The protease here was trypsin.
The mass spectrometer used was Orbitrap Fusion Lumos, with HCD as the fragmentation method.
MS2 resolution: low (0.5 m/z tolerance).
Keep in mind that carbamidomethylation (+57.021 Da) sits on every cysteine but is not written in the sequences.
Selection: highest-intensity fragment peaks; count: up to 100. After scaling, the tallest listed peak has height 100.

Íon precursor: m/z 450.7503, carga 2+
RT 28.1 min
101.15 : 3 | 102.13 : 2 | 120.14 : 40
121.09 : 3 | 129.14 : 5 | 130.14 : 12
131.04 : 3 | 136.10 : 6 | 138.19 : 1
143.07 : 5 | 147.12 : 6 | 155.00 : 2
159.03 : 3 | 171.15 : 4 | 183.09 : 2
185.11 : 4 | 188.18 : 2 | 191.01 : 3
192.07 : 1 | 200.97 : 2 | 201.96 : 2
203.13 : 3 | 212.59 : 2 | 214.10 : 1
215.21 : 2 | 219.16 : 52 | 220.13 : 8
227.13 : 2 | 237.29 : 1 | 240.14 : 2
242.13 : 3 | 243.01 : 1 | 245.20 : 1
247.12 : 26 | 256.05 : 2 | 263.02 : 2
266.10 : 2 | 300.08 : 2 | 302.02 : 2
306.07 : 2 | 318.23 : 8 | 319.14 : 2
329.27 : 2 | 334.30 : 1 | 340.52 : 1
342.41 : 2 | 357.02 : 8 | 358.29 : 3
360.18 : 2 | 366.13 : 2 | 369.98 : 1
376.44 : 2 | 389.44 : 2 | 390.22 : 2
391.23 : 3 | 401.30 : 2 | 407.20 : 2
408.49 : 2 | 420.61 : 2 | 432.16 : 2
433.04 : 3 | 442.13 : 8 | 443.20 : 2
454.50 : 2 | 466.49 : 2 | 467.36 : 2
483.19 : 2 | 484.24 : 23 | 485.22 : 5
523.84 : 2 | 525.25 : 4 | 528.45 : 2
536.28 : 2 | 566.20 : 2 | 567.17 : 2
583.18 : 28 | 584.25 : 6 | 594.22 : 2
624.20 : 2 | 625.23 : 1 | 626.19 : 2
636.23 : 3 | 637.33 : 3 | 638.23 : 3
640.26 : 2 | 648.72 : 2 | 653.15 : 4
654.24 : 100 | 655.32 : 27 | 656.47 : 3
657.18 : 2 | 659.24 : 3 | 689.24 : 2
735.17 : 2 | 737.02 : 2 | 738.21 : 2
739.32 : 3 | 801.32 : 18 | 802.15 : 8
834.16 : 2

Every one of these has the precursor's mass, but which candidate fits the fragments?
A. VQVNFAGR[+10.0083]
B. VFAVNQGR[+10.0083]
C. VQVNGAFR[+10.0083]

Chosen: B (VFAVNQGR[+10.0083]).

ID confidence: very high, 99%
Matched peaks:
ion	m/z
y1	185.11
y2	242.13
y4	484.24
y5	583.18
y6	654.24
y7	801.32
b2	247.12
b3	318.23
b6	659.24
y6-NH3	637.33
a2	219.16
F immonium	120.14
y4 M+1	485.22
y5 M+1	584.25
y6 M+1	655.32
y7 M+1	802.15